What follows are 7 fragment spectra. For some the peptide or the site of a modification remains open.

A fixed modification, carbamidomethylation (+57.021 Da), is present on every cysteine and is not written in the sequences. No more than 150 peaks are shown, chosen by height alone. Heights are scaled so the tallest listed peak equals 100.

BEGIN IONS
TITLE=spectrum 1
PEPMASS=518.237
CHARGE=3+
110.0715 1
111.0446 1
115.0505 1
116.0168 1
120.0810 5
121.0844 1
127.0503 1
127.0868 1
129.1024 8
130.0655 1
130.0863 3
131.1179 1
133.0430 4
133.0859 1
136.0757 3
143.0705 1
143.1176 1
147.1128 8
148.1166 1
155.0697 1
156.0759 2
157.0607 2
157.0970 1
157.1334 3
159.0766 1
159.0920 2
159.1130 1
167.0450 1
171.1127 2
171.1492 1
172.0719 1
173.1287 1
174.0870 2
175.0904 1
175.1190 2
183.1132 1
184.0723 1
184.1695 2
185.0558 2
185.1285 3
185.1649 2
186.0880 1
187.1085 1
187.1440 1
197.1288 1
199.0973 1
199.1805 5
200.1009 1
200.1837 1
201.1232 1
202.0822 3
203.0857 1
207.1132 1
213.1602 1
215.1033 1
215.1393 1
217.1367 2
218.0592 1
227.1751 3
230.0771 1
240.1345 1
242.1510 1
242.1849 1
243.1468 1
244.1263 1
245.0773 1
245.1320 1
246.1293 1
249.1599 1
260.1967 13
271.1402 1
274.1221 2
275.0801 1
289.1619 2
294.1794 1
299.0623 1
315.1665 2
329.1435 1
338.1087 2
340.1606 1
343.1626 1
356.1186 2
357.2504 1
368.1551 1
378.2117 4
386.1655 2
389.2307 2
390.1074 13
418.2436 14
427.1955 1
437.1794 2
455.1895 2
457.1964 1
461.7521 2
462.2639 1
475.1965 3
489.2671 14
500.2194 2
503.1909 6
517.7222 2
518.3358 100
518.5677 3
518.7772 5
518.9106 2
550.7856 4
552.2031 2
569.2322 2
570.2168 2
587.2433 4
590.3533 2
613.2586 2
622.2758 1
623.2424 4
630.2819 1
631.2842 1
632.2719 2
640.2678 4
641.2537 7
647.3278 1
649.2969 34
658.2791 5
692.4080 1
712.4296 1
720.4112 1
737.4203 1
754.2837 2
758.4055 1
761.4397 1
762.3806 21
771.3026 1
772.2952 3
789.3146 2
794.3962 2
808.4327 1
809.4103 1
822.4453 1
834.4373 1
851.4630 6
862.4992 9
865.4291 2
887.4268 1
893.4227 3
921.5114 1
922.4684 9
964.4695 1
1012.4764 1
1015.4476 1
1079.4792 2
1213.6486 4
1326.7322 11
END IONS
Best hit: SNGGGVDAMLCGGDIK at M+2
Reliability: 0.99
Also possible: -
Intensity explained: 39% | Bonds covered: 9 of 15 | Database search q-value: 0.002
Fragment annotation: 649.30 = y6, 762.38 = y7, 489.27 = y5, 260.20 = y2, 390.11 = CGGD internal, 129.10 = y1-H2O, 147.11 = y1, 641.25 = b8-NH3, 658.28 = b8, 133.04 = immonium C(cam), 640.27 = b8-H2O, 587.24 = b7, 130.09 = y1-NH3, 202.08 = b2, 893.42 = y8, 772.30 = b9-NH3, 1079.48 = y10, 632.27 = y6-NH3, 185.06 = b2-NH3, 274.12 = LC internal, 217.14 = ML-CO internal, 789.31 = b9, 570.22 = b7-NH3, 455.19 = b6-NH3, 569.23 = b7-H2O, 174.09 = a2, 356.12 = b5-NH3, 230.08 = GGD internal, 771.30 = b9-H2O, 343.16 = GVDA internal, 275.08 = CGG internal, 115.05 = GG internal, 631.28 = y6-H2O, 630.28 = a8, 242.18 = y2-H2O, 329.14 = GGVD internal, 218.06 = CG internal, 271.14 = GGGV internal, 172.07 = NG internal, 203.09 = AM internal, 245.13 = ML internal, 175.09 = AM-CO internal, 187.11 = VD-CO internal, 184.07 = b2-H2O, 157.10 = GV internal, 246.13 = LC-CO internal, 215.10 = VD internal, 148.12 = y1 isotope

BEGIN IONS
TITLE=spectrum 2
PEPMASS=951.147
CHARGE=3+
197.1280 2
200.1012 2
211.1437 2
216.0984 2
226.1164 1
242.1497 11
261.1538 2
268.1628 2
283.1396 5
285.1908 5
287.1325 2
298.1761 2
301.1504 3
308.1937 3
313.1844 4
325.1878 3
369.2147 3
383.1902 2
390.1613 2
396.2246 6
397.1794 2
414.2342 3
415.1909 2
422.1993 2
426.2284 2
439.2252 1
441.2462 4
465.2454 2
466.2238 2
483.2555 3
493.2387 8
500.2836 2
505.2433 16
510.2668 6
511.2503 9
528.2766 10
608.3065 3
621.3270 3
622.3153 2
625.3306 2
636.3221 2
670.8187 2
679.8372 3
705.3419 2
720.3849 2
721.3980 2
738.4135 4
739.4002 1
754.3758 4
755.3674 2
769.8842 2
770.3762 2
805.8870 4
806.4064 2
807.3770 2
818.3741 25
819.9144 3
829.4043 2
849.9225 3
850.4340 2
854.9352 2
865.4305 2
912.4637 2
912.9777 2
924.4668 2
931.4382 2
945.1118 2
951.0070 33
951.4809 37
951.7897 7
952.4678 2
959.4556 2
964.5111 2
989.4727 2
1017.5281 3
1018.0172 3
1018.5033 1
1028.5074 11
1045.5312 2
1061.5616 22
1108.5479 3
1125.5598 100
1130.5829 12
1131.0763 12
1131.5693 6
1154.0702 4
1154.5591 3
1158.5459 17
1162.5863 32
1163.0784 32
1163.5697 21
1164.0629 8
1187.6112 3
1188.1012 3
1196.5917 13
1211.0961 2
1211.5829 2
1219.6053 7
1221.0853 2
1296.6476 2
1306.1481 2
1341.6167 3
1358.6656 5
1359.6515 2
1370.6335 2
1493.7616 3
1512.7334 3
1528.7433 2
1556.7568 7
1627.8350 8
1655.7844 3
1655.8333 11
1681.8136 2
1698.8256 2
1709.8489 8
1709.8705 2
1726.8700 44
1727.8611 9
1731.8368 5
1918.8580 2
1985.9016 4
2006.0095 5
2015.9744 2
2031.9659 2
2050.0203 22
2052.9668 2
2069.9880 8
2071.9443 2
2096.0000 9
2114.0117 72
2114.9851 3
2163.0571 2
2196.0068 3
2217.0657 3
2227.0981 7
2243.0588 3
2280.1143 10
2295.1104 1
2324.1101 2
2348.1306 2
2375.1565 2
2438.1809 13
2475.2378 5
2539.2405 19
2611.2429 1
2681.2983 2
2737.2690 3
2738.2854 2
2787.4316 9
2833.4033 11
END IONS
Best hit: IGAATNPIPVADISPTVAPPIPSEPM(ox)NK and a calcium ion in place of two protons (+37.947 Da), position not fixed by the fragments
Reliability: 0.90
Also possible: -
Fragment annotation: 1125.56 = y10, 2114.01 = y20, 1726.87 = b18, 1162.59 = y22²⁺, 1163.08 = y22²⁺ isotope, 818.37 = y7, 1061.56 = y10-CH4SO, 2050.02 = y20-CH4SO, 2539.24 = y24, 1158.55 = b12, 505.24 = y4, 1196.59 = y11, 2438.18 = y23, 1131.08 = y22-CH4SO²⁺ isotope, 1130.58 = y22-CH4SO²⁺, 1028.51 = y9, 1655.83 = b17, 242.15 = b3, 528.28 = b6, 511.25 = b6-NH3, 2096.00 = y20-H2O, 1727.86 = b18 isotope, 1709.85 = b18-NH3, 1627.84 = a17, 1219.61 = y23²⁺, 1556.76 = b16, 2227.10 = y21, 1131.57 = y22-CH4SO²⁺ 2nd isotope, 510.27 = b6-H2O, 396.22 = b5-H2O, 285.19 = a4, 2475.24 = y24-CH4SO, 1358.67 = b14, 754.38 = y7-CH4SO, 738.41 = b8, 1154.07 = y22-NH3²⁺, 441.25 = y4-CH4SO, 313.18 = b4, 1493.76 = y14, 325.19 = NPI internal, 301.15 = GAAT internal, 621.33 = PPIPSE internal, 369.21 = PTVA internal, 414.23 = b5, 608.31 = b7-NH3, 1211.10 = y23-NH3²⁺, 216.10 = TN internal, 197.13 = PV internal, 625.33 = b7, 211.14 = PI internal, 268.16 = PVA internal, 500.28 = a6, 298.18 = ISP internal, 1296.65 = y25-H2O²⁺, 959.46 = y18²⁺, 964.51 = y9-CH4SO, 200.10 = GAA internal, 287.13 = ATN internal, 261.15 = y2, 2681.30 = y26

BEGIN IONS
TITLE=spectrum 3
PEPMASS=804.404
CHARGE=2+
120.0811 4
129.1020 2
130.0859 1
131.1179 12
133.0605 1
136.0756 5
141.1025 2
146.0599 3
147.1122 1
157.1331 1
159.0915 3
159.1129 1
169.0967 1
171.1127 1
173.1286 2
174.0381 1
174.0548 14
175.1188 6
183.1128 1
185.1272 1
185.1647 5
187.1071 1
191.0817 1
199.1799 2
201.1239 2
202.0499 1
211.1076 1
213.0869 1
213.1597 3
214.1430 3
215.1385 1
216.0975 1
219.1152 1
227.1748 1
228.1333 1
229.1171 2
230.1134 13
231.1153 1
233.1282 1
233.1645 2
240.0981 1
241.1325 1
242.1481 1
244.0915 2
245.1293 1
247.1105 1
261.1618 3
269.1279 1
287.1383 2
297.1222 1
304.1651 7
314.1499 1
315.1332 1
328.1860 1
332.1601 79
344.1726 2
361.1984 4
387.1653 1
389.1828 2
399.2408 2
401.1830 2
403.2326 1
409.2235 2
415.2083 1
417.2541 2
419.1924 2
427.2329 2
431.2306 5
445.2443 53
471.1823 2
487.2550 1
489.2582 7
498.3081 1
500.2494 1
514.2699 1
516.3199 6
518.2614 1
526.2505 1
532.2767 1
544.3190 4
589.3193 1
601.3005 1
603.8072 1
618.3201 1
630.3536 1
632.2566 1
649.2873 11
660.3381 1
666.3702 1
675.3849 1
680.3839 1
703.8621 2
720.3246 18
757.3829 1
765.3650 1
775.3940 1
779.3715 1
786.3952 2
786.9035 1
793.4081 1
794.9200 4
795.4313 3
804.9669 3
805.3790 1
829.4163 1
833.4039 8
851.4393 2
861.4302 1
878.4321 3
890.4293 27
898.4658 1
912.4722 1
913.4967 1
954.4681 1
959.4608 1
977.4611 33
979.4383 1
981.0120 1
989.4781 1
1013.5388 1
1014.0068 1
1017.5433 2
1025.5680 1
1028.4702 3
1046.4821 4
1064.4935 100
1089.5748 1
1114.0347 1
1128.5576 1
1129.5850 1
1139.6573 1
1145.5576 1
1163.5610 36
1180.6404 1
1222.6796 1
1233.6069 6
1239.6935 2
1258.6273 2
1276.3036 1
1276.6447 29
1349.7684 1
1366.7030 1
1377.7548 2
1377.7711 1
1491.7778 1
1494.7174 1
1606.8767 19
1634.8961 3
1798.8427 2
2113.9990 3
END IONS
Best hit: LW(diox)LVSSGLACGAWR
Reliability: 0.90
Also possible: -
Intensity explained: 68% | Bonds covered: 12 of 13 | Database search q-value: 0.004
Fragment annotation: 1064.49 = y10, 332.16 = b2, 445.24 = b3, 1163.56 = y11, 977.46 = y9, 1276.64 = y12, 890.43 = y8, 720.32 = y6, 649.29 = y5, 833.40 = y7, 489.26 = y4, 304.17 = a2, 175.12 = y1, 185.16 = LV-CO internal, 431.23 = W(diox)LV internal, 1046.48 = y10-H2O, 361.20 = y2, 159.09 = immonium W, 213.16 = LV internal, 417.25 = a3, 1258.63 = y12-H2O, 427.23 = b3-H2O, 344.17 = y2-NH3, 314.15 = b2-H2O, 187.11 = VS internal, 157.13 = LA-CO internal, 518.26 = W(diox)LVS internal, 1145.56 = y11-H2O, 159.11 = VS-CO internal, 169.10 = VS-H2O internal, 185.13 = LA internal, 757.38 = b7-H2O, 775.39 = b7, 415.21 = y3-NH3, 632.26 = y5-NH3, 1494.72 = y13, 242.15 = GLA internal, 171.11 = GL internal

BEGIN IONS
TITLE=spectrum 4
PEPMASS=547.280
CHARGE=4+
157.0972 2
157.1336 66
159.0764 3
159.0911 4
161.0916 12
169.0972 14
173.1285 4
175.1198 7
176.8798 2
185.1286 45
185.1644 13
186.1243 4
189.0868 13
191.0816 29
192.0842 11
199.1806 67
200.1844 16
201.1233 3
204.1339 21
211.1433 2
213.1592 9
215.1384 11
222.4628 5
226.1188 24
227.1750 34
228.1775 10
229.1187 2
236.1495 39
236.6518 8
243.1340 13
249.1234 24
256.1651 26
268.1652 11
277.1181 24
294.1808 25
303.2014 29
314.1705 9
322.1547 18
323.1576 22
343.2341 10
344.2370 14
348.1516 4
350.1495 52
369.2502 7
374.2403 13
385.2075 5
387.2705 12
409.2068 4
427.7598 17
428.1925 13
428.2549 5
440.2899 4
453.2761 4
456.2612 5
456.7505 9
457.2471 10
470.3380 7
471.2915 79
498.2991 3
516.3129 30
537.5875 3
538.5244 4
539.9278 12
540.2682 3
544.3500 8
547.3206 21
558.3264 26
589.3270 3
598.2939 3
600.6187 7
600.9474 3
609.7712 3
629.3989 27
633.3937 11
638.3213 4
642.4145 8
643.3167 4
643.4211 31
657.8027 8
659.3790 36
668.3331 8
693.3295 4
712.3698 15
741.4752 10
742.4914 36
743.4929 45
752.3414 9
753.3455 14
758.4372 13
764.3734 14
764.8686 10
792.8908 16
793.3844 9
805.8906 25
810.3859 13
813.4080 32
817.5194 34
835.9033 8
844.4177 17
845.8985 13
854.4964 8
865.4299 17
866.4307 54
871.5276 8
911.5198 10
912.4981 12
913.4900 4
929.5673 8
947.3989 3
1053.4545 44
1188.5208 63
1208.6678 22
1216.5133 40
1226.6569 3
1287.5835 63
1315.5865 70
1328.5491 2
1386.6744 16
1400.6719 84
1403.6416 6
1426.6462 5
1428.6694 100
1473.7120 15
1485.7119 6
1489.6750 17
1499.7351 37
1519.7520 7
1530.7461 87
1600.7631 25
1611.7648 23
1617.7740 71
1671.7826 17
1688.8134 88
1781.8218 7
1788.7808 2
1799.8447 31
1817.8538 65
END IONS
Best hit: unassigned

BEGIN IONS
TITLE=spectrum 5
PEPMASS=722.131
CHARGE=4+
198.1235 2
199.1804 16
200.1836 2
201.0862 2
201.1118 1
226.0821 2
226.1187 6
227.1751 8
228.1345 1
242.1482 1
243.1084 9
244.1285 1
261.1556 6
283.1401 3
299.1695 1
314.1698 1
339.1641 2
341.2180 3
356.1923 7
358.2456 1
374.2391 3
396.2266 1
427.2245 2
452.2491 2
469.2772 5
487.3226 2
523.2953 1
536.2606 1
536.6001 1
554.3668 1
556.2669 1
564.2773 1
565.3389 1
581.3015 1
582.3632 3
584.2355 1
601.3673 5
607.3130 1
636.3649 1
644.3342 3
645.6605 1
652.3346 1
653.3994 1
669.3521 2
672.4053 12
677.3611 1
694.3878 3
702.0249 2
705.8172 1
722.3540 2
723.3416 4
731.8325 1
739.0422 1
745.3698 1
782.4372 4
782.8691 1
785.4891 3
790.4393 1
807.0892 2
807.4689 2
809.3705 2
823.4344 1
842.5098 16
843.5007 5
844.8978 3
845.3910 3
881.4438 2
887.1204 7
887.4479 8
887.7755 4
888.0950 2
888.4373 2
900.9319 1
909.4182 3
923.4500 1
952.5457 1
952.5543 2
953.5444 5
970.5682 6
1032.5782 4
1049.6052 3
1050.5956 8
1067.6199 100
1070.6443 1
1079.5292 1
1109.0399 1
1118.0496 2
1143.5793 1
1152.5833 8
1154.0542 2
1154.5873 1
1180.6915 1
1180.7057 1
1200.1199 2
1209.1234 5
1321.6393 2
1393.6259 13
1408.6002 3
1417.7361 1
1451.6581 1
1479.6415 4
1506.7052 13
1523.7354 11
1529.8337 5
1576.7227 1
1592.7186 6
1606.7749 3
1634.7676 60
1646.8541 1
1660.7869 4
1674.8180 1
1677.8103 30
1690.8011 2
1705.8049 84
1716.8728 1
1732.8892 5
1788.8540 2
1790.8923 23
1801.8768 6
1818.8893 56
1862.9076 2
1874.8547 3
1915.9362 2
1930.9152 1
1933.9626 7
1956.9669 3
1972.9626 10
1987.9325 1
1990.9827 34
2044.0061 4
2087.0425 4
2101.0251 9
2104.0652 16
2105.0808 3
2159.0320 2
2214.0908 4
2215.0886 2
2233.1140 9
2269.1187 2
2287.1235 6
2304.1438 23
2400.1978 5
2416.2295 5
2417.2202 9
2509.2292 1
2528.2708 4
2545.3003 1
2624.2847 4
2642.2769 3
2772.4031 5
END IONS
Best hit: LLNQLAEIGNSSDLQALPQGLANLLNK + a calcium ion in place of two protons (+37.947 Da) (site open)
Reliability: 0.90
Also possible: -
Fragment annotation: 1067.62 = y10, 1705.80 = b16, 1634.77 = b15, 1818.89 = b17, 1990.98 = y19, 1677.81 = a16, 2304.14 = y22, 1790.89 = a17, 199.18 = a2, 2104.07 = y20, 842.51 = y8, 1393.63 = b13, 1506.71 = b14, 672.41 = y6, 1972.96 = y19-H2O, 2101.03 = b20, 243.11 = NQ internal, 2233.11 = y21, 2417.22 = y23, 1152.58 = y22²⁺, 1050.60 = y10-NH3, 227.18 = b2, 1933.96 = y18, 356.19 = LNQ internal, 226.12 = PQ internal, 261.16 = y2, 970.57 = y9, 1801.88 = b17-NH3, 2287.12 = y22-NH3, 2772.40 = y26, 2400.20 = y23-NH3, 469.28 = b4, 1209.12 = y23²⁺, 601.37 = y5, 1732.89 = y16, 953.54 = y9-NH3, 2044.01 = b19, 2087.04 = y20-NH3, 2214.09 = b21, 782.44 = b7, 2528.27 = y24-NH3, 374.24 = y3, 582.36 = b5, 1606.77 = a15, 785.49 = y7, 283.14 = PQG internal, 341.22 = b3, 2105.08 = y20 isotope, 1915.94 = b18, 2215.09 = b21 isotope, 200.18 = a2 isotope, 452.25 = b4-NH3, 487.32 = y4, 201.09 = AE internal, 952.55 = b9, 1200.12 = y23-H2O²⁺, 198.12 = PQ-CO internal, 314.17 = LAE internal, 565.34 = b5-NH3, 823.43 = y15²⁺, 1143.58 = y22-H2O²⁺, 653.40 = b6, 299.17 = QGL internal, 2545.30 = y24, 581.30 = PQGLAN internal, 228.13 = LN internal, 396.23 = LPQG internal, 1180.71 = y11, 554.37 = a5, 636.36 = b6-NH3, 242.15 = QL internal, 244.13 = y2-NH3

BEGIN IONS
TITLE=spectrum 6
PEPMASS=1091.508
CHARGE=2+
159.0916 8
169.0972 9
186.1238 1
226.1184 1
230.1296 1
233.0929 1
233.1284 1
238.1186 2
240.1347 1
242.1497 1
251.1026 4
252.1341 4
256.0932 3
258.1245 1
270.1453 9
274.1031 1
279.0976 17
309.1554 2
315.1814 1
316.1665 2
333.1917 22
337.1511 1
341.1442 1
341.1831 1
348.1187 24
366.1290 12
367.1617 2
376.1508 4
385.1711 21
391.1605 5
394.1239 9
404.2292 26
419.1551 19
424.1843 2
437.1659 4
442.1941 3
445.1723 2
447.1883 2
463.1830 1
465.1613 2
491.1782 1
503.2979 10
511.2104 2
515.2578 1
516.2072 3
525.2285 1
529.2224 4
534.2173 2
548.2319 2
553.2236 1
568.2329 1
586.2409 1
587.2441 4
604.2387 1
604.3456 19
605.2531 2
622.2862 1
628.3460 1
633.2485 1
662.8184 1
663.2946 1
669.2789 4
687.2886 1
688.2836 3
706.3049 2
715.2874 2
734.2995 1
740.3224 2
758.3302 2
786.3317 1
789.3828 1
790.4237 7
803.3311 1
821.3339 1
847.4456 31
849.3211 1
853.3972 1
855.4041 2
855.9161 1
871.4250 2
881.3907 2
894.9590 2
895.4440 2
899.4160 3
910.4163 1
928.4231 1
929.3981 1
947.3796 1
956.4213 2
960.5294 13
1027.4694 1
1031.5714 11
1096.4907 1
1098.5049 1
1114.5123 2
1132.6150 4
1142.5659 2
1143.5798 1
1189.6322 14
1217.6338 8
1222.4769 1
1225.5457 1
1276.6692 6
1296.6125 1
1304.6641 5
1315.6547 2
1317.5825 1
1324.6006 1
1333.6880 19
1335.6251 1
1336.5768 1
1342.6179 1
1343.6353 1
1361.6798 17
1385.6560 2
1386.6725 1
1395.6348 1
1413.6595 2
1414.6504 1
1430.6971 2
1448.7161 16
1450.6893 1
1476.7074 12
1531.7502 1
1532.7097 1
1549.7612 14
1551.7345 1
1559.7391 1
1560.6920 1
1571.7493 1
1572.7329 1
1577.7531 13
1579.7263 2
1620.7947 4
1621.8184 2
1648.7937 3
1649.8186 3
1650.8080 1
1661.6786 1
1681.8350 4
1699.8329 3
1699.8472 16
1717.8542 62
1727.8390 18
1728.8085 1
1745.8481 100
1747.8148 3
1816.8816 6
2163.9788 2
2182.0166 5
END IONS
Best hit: YDSAPATDGS(fo)GTALGWTVAWK
Reliability: 0.70
Also possible: YDSAPAT(fo)DGSGTALGWTVAWK (0.15)
Localization is not certain.
Fragment annotation, assuming the first: 1745.85 = y17, 847.45 = y7, 404.23 = y3, 348.12 = b3-H2O, 333.19 = y2, 385.17 = PATD internal, 604.35 = y5, 419.16 = b4-H2O, 1727.84 = y17-H2O, 279.10 = b2, 1361.68 = y13, 1189.63 = y11, 1577.75 = y15, 960.53 = y8, 1476.71 = y14, 366.13 = b3, 1031.57 = y9, 503.30 = y4, 169.10 = AP internal, 270.15 = PAT internal, 159.09 = immonium W, 790.42 = y6, 1816.88 = y18, 2182.02 = prec, 1304.66 = y12, 437.17 = b4, 1132.62 = y10, 251.10 = a2, 252.13 = PAT-H2O internal, 587.24 = b6-H2O, 1648.79 = y16, 516.21 = b5-H2O, 256.09 = DSA-H2O internal, 442.19 = PATDG internal, 534.22 = b5, 605.25 = b6, 706.30 = b7, 316.17 = y2-NH3, 258.12 = AW internal, 1728.81 = y17-NH3, 274.10 = DSA internal, 821.33 = b8, 1559.74 = y15-H2O, 789.38 = y15²⁺, 240.13 = APA internal, 341.18 = APAT internal, 315.18 = y2-H2O, 1222.48 = b13, 230.13 = AW-CO internal, 242.15 = ALG internal

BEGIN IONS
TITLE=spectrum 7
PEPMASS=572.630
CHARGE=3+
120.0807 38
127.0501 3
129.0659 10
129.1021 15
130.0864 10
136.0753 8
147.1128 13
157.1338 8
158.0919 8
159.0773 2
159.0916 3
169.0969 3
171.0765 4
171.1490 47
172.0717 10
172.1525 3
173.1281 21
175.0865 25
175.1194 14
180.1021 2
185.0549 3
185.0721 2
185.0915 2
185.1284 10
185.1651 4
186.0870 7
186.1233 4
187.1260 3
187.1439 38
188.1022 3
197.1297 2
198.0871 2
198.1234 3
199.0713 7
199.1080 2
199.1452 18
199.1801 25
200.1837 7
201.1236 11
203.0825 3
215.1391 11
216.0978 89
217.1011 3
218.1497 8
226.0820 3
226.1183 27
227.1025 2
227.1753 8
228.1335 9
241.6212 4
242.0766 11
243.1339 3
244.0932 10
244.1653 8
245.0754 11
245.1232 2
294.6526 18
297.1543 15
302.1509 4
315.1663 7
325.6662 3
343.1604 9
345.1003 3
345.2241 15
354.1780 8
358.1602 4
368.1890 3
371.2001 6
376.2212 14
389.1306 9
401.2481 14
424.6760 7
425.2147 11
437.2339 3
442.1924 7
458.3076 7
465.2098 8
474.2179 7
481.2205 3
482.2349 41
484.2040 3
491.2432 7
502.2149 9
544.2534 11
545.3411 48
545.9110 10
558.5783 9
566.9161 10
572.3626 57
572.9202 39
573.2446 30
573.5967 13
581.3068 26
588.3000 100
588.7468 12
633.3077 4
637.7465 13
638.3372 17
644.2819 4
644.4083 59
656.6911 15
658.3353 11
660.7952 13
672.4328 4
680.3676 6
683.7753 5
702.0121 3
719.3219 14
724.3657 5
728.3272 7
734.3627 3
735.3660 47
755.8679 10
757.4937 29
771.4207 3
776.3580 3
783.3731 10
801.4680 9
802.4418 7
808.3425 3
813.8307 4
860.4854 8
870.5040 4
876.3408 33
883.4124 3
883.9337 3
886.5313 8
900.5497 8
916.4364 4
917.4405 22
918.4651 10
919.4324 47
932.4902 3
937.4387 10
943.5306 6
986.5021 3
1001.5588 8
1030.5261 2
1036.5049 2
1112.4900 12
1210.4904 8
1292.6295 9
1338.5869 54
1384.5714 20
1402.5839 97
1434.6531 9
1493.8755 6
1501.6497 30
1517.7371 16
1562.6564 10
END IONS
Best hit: VVPQAGQVW(ox)FPDSAAK
Reliability: 0.90
Also possible: -
Intensity explained: 28% | Bonds covered: 10 of 15 | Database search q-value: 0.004
Fragment annotation: 588.30 = y6, 735.37 = y7, 171.15 = a2, 919.43 = y8-H2O, 482.23 = PQAGQ internal, 120.08 = immonium F, 581.31 = PQAGQV internal, 199.15 = b2, 294.65 = y6²⁺, 1517.74 = y14, 297.15 = PQA internal, 129.10 = y1-H2O, 376.22 = y4, 147.11 = y1, 201.12 = y2-NH3, 130.09 = y1-NH3, 937.44 = y8, 1292.63 = y12, 354.18 = PQAG internal, 218.15 = y2, 474.22 = y5-NH3, 442.19 = PDSAA internal, 491.24 = y5, 680.37 = b7, 368.19 = y7²⁺, 172.15 = a2 isotope, 159.09 = immonium W, 1036.50 = y9, 180.10 = y4-NH3²⁺

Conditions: The specimen is from Arabidopsis thaliana. Digest: trypsin. Instrument of acquisition: Q Exactive HF. The software merged each recognised isotope cluster into one peak at charge 1.